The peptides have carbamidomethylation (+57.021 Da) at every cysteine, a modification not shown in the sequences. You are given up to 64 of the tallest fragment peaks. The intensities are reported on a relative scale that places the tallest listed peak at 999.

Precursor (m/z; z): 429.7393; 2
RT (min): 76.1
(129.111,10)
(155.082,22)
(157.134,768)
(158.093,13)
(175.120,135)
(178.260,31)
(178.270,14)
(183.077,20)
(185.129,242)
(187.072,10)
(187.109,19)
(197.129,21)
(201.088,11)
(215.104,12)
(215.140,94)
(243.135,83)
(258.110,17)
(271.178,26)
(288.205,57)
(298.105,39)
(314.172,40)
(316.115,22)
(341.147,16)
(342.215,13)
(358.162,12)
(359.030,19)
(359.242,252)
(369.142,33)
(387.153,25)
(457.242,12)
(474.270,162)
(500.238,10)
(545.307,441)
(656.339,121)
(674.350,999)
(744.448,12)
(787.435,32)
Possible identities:
#1 ALEGEIAR	more likely than not
#2 ALEGEAIR	less likely
#3 ALEEQLR	less likely
Precursor neutral mass: 857.464 Da
Peak labels, taking the likeliest candidate:
- 157.13: a2
- 158.09: y1-NH3
- 175.12: y1
- 185.13: b2
- 187.07: int(EG)
- 215.14: int(LE-CO)
- 243.14: int(LE)
- 298.11: int(EGE-H2O)
- 314.17: b3
- 316.12: int(EGE)
- 342.22: y3-NH3
- 359.24: y3
- 500.24: b5
- 545.31: y5
- 656.34: y6-H2O
- 674.35: y6
- 787.44: y7

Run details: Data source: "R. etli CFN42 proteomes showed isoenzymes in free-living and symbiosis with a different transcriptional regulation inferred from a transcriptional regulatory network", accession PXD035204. The biological material was derived from Rhizobium etli CFN 42. The proteins underwent trypsin digestion. The spectra come from LTQ, and fragmentation was by HCD.